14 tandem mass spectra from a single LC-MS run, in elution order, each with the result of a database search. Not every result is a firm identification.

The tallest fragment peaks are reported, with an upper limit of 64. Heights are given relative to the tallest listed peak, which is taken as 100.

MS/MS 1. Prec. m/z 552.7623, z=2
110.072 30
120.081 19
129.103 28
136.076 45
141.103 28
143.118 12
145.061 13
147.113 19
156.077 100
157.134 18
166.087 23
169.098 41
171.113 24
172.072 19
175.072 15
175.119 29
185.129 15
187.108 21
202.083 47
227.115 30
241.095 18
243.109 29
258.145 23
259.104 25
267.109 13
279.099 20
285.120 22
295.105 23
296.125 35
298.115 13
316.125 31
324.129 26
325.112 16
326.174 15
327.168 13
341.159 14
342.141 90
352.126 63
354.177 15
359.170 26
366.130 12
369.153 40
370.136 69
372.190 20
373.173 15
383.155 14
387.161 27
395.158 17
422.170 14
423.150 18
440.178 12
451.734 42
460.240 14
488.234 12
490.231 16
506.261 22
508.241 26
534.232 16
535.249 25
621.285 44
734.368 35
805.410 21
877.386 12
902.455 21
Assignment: DSPALN(deam)ASNSK
Conf.: fairly confident, 85%
Runners-up: another sequence or form [doubtful, 15%]
Mass error: +0.5 ppm
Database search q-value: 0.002
Measured neutral mass: 1103.510 Da
Order not shown by the fragments: D1-S2, A7-S10
Peak identities: y6 = 621.285; y9++ = 451.734; y7 = 734.368; y1-H2O = 129.103; y5 = 506.261; y9 = 902.455; y8 = 805.410; y1 = 147.113; a2 = 175.072

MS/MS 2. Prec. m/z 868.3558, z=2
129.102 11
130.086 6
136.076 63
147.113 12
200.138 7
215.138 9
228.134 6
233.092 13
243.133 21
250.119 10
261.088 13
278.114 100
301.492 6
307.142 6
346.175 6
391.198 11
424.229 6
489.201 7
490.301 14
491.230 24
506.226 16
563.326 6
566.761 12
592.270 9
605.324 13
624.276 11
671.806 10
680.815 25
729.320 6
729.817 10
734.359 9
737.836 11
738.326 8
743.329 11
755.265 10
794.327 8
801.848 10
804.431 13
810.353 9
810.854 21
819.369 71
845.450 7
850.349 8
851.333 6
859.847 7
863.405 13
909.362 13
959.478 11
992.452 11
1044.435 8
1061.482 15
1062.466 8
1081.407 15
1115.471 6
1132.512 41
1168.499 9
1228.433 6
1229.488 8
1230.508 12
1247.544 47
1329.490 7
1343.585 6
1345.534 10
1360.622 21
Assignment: YNLDAS(ph)EEEDTNKK
Conf.: confident, 99%
Mass error: -0.9 ppm
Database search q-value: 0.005
Measured neutral mass: 1734.697 Da
Order not shown by the fragments: Y1-N2, A5-S6, T11-K13
Peak identities: b2 = 278.114; prec-H3PO4++ = 819.369; immonium Y = 136.076; y11-H3PO4 = 1247.544; y10-H3PO4 = 1132.512; y12-H3PO4++ = 680.815; y12-H3PO4 = 1360.622; b4 = 506.226; y9-H3PO4 = 1061.482; y4 = 490.301; y7 = 863.405; b2-NH3 = 261.088; y5 = 605.324; y1 = 147.113; y10 = 1230.508; y10-H3PO4++ = 566.761; y13-H3PO4++ = 737.836; y8 = 992.452; y11-H3PO4++ = 624.276; y1-H2O = 129.102; b3 = 391.198; y12++ = 729.817; a2 = 250.119; y11 = 1345.534; y6 = 734.359; int NL-CO = 200.138; b4-NH3 = 489.201; prec-NH3++ = 859.847; y1-NH3 = 130.086; int NL = 228.134

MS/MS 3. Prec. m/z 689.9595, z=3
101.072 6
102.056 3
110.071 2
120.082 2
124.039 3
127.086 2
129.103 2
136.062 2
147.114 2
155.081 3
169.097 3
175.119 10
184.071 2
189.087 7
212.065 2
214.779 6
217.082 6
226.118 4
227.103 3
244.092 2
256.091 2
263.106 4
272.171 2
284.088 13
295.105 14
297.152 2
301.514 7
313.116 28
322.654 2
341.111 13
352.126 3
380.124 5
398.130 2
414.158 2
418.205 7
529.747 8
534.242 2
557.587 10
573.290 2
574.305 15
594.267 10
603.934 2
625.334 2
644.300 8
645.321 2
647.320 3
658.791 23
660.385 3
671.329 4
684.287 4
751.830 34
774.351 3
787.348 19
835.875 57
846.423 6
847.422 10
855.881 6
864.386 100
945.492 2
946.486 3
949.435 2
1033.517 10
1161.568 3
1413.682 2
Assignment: GD(-h2o)GEGPAWEEEREPEGGER
Conf.: leaning, 75%
Runners-up: GDGE(-h2o)GPAWEEEREPEGGER [doubtful, 10%]; another sequence or form [doubtful, 15%]
The doubt is over which residue is modified.
Measured neutral mass: 2066.857 Da
Peak identities under the best match: y15++ = 864.386; y14++ = 835.875; y12++ = 751.830; a4 = 313.116; y11++ = 658.791; y13++ = 787.348; int D(-h2o)GE = 284.088; b4 = 341.111; y10++ = 594.267; y1 = 175.119; y9++ = 529.747; y6 = 644.300; y4 = 418.205; b5-H2O = 380.124; prec-NH3+++ = 684.287; int GPA = 226.118; int GP = 155.081; int PA = 169.097; immonium E = 102.056; int EP = 227.103; int GP-CO = 127.086; a3 = 184.071; b5 = 398.130; int GEG = 244.092; y6++ = 322.654; b3 = 212.065

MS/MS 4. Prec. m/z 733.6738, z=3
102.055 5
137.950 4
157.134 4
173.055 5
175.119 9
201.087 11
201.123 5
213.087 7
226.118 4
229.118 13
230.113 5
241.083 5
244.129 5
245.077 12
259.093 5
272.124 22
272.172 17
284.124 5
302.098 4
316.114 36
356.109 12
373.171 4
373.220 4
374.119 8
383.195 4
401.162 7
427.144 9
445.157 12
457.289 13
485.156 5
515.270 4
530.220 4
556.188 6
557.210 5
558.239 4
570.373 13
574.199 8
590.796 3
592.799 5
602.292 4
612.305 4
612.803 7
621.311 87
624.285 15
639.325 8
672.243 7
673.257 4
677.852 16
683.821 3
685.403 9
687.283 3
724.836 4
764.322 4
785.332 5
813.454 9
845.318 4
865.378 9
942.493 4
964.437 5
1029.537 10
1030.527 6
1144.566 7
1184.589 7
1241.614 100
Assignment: GDVEEDEAIPDNEQDIRPR as its M+2 isotope
Conf.: leaning, 65%
Runners-up: another sequence or form [doubtful, 35%]
Measured neutral mass: 2198.000 Da (M+2 peak)
Peak identities: b3 = 272.124; y2 = 272.172; y1 = 175.119; b4 = 401.162; b2 = 173.055; a3 = 244.129; immonium E = 102.055; a4 = 373.171; b8 = 845.318

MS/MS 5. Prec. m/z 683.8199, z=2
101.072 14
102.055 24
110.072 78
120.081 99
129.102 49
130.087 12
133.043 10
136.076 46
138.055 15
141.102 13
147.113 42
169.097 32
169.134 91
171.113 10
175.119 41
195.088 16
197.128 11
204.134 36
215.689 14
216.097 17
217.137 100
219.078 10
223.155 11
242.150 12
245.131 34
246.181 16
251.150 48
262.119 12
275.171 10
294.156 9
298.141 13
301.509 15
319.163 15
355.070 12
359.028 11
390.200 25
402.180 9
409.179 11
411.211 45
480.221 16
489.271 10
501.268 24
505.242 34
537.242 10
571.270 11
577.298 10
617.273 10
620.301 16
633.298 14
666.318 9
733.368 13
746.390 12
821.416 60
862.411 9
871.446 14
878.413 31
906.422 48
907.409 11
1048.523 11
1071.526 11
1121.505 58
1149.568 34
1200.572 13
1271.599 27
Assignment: LMSQC(cam)LQWDGK as its M+1 isotope
Conf.: confident, 99%
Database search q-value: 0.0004
Measured neutral mass: 1365.625 Da (M+1 peak)
Order not shown by the fragments: L1-M2, S3-Q4
Peak identities: a2 = 217.137; y9 = 1121.505; y1-H2O = 129.102; y7 = 906.422; y1 = 147.113; y2 = 204.134; y4 = 505.242; b2 = 245.131; y3 = 319.163; y5 = 633.298; immonium Q = 101.072; y1-NH3 = 130.087; y6 = 746.390; immonium C(cam) = 133.043; int QC(cam)L = 402.180

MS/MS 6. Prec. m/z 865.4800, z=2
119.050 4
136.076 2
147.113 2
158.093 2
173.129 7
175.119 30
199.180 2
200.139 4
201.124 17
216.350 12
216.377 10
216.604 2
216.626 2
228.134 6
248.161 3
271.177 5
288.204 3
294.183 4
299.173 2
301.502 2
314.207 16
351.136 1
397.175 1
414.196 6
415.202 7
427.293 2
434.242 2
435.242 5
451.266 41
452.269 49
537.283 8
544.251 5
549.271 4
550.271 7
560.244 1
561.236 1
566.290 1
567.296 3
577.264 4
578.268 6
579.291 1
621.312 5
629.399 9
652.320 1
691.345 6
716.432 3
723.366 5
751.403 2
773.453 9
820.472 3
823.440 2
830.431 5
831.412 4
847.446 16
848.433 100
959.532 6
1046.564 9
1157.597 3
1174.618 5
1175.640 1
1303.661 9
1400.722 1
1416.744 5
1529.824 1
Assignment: TVIIEQSWGSPK(cam)VTK
Conf.: leaning, 70%
Runners-up: another sequence or form [doubtful, 30%]
Measured neutral mass: 1728.945 Da
Peak identities: b2 = 201.124; b3 = 314.207; y9 = 1046.564; y11 = 1303.661; y7 = 773.453; y5 = 629.399; a2 = 173.129; y8 = 959.532; y10 = 1174.618; y12 = 1416.744; y6 = 716.432; y10-NH3 = 1157.597; y2 = 248.161; y1 = 147.113; b4 = 427.293; y13 = 1529.824

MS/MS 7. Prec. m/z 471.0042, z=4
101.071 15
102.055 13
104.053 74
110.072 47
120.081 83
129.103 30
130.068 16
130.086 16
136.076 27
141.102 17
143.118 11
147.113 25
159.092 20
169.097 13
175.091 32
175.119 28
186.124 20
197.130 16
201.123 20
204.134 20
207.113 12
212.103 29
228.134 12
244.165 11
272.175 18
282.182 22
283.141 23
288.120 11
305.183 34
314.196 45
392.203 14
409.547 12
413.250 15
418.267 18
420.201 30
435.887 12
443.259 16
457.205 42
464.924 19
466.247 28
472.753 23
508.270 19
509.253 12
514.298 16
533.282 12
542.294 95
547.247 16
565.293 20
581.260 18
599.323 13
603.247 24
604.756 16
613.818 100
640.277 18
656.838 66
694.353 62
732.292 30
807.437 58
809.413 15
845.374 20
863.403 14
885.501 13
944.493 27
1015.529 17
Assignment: LK(cam)NEIPNAHILDQYR
Conf.: tentative, 50%
Runners-up: (cam)-LKNEIPNAHILDQYR [doubtful, 25%]; another sequence or form [doubtful, 25%]
The doubt is over which residue is modified.
Measured neutral mass: 1879.988 Da
Peak identities under the best match: y10++ = 613.818; b4 = 542.294; y5 = 694.353; y6 = 807.437; immonium H = 110.072; int PNAH = 420.201; y1 = 175.119; y3 = 466.247; immonium Y = 136.076; y7 = 944.493; y7++ = 472.753; int PNA = 283.141; b2-NH3 = 282.182; y9++ = 565.293; y8++ = 508.270; y4 = 581.260; b2-H2O++ = 141.102; y8 = 1015.529; a4 = 514.298; immonium Q = 101.071; b3 = 413.250; immonium E = 102.055; y10+++ = 409.547; int PNAHI = 533.282

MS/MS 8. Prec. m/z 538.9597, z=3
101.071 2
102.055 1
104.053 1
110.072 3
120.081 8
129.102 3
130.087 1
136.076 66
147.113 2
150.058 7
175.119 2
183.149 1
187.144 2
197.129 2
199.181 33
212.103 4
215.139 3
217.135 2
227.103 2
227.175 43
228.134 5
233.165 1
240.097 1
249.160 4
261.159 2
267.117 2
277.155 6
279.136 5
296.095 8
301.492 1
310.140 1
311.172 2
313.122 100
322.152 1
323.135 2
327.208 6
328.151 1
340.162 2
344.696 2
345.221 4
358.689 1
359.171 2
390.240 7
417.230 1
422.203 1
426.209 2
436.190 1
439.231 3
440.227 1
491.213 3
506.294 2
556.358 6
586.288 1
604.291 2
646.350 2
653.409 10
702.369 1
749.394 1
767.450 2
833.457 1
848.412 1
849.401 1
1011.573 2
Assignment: IPETYPFNPPK(cam)VR
Conf.: tentative, 40%
Runners-up: another sequence or form [tentative, 60%]
Measured neutral mass: 1613.857 Da
Peak identities: immonium Y = 136.076; y5 = 653.409; immonium F = 120.081; y4 = 556.358; y5++ = 327.208; int PETY = 491.213; y1 = 175.119; y6 = 767.450; b5 = 604.291; y8++ = 506.294; int PFN = 359.171; y8 = 1011.573; int PET = 328.151; b7 = 848.412; immonium E = 102.055; a2 = 183.149; b5-H2O = 586.288; int PET-H2O = 310.140

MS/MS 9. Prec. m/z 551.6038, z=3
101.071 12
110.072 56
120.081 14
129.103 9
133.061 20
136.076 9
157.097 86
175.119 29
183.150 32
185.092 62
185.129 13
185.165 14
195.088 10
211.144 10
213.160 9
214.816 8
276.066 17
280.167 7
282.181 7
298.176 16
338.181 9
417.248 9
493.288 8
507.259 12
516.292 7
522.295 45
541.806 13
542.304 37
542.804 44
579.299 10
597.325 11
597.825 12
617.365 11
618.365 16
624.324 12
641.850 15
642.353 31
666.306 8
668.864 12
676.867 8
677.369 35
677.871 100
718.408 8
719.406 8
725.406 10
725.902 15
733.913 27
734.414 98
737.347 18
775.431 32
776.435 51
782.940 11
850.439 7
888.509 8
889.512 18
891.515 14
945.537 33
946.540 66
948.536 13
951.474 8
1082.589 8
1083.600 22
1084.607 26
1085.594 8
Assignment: DC(cam)IQK(cam)TLTEWSSK
Conf.: tentative, 40%
Runners-up: another sequence or form [tentative, 60%]
Measured neutral mass: 1651.790 Da
Peak identities: y6 = 737.347; b2 = 276.066; immonium Q = 101.071; y10-NH3++ = 624.324; y4 = 507.259; y1-H2O = 129.103; y8 = 951.474; y7 = 850.439

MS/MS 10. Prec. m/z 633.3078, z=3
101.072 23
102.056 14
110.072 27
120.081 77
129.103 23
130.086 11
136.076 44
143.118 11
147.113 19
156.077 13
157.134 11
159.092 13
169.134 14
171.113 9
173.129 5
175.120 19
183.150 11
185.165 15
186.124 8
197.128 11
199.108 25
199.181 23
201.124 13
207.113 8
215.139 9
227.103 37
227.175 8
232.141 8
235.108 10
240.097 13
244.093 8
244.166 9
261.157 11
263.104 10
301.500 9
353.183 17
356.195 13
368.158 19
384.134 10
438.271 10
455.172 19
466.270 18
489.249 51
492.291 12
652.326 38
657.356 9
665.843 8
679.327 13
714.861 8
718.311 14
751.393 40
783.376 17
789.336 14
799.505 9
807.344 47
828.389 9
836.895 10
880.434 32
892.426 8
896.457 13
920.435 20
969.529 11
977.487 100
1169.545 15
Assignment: MDHAPPSALPEVC(cam)FIGR as its M+1 isotope
Conf.: confident, 99%
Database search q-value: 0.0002
Measured neutral mass: 1896.902 Da (M+1 peak)
Order not shown by the fragments: M1-H3, P5-A8, F14-I15
Peak identities: y8 = 977.487; immonium F = 120.081; y8++ = 489.249; b8 = 807.344; y6 = 751.393; y5 = 652.326; int PE = 227.103; y7 = 880.434; immonium H = 110.072; int PE-CO = 199.108; b9 = 920.435; b4 = 455.172; y1 = 175.120; int PPSAL = 466.270; int APPS = 353.183; immonium E = 102.056; b8-H2O = 789.336; y4 = 492.291; int IG-CO = 143.118; b3 = 384.134; int IG = 171.113; y2 = 232.141

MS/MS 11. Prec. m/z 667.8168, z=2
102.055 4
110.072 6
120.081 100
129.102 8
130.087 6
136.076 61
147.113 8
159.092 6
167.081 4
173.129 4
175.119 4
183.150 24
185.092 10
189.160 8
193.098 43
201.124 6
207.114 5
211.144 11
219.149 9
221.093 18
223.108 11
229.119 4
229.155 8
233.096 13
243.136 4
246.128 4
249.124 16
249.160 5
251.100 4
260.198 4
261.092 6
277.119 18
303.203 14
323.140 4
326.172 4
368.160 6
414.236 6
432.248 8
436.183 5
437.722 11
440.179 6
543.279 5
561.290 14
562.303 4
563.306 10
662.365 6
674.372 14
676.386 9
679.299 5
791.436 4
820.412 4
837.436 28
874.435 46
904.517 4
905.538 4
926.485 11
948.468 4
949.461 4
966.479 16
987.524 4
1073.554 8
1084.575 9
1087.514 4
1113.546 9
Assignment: EMFSYLSSELK as its M+1 isotope
Conf.: tentative, 60%
Runners-up: another sequence or form [tentative, 40%]
Measured neutral mass: 1333.619 Da (M+1 peak)
Peak identities: immonium F = 120.081; immonium Y = 136.076; a2 = 233.096; y8 = 926.485; y5 = 563.306; y6 = 676.386; y1-H2O = 129.102; y9 = 1073.554; y1 = 147.113; b2 = 261.092; y1-NH3 = 130.087; y2 = 260.198; a1 = 102.055

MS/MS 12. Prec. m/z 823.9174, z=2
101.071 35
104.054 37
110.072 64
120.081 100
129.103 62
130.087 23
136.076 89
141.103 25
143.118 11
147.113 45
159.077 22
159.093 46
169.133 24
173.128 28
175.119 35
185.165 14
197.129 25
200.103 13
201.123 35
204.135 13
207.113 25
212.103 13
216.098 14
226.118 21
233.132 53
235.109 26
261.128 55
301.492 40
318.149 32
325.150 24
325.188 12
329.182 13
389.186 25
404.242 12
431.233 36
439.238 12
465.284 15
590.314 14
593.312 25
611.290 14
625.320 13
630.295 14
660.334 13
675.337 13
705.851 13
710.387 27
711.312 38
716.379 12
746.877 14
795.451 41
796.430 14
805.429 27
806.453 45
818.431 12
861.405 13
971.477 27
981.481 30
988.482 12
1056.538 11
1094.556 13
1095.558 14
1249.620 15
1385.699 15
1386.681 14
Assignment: M(ox)LGAYLYEVSQLKD as its M+1 isotope
Conf.: leaning, 65%
Runners-up: another sequence or form [doubtful, 35%]
Measured neutral mass: 1645.820 Da (M+1 peak)
Peak identities: immonium Y = 136.076; b2 = 261.128; a2 = 233.132; immonium M = 104.054; immonium Q = 101.071; b3 = 318.149; y8 = 981.481; b4 = 389.186; b2-CH4SO = 197.129; y12 = 1385.699; y5 = 590.314; int SQL = 329.182; y7 = 818.431; b4-CH4SO = 325.188

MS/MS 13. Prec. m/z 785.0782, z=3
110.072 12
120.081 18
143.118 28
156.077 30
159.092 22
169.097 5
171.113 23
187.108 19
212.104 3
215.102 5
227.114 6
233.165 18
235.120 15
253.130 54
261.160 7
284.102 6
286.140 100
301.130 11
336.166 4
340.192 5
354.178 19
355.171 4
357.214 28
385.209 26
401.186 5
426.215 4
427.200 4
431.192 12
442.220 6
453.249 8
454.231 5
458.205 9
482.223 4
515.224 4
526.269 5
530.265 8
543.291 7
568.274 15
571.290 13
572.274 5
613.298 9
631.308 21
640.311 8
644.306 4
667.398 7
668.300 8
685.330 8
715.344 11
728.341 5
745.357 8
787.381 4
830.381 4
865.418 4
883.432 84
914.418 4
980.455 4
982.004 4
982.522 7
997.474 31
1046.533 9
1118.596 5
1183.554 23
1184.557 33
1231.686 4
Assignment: FLEDSDTSLLLSLNHPQPAVR as its M+1 isotope
Conf.: tentative, 45%
Runners-up: another sequence or form [tentative, 55%]
Measured neutral mass: 2352.213 Da (M+1 peak)
Peak identities: b16-NH3++ = 883.432; a2 = 233.165; immonium F = 120.081; immonium H = 110.072; y19++ = 1046.533; b2 = 261.160; y6 = 667.398; y10 = 1118.596; y11 = 1231.686; y18++ = 982.004

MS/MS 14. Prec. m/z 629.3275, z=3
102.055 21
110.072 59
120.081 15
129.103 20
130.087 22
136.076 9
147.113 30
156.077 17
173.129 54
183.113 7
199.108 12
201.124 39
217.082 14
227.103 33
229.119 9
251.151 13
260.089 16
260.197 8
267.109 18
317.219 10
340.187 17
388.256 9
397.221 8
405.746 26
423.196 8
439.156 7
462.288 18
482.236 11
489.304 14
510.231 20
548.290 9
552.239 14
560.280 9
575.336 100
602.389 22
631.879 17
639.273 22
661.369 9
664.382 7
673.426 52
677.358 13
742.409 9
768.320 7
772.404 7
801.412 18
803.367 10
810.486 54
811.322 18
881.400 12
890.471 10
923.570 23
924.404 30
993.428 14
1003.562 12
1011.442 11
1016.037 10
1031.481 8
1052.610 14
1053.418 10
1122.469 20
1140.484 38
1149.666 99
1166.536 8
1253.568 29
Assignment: VTVNTNIIDLNEYLQH
Conf.: fairly confident, 90%
Mass error: +1.3 ppm
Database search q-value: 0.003
Measured neutral mass: 1884.961 Da
Order not shown by the fragments: V1-T2, V3-I7, D9-L10, N11-E12, L14-Q15
Peak identities: immonium H = 110.072; a2 = 173.129; b2 = 201.124; immonium E = 102.055; y2-NH3 = 267.109; y1 = 156.077; y6 = 803.367; b7 = 742.409; immonium Y = 136.076; y4 = 560.280; y8 = 1031.481; y3 = 397.221; b2-H2O = 183.113

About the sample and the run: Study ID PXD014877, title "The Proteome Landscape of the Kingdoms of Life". Enzyme used for proteolysis: trypsin. Setup: Q Exactive, HCD.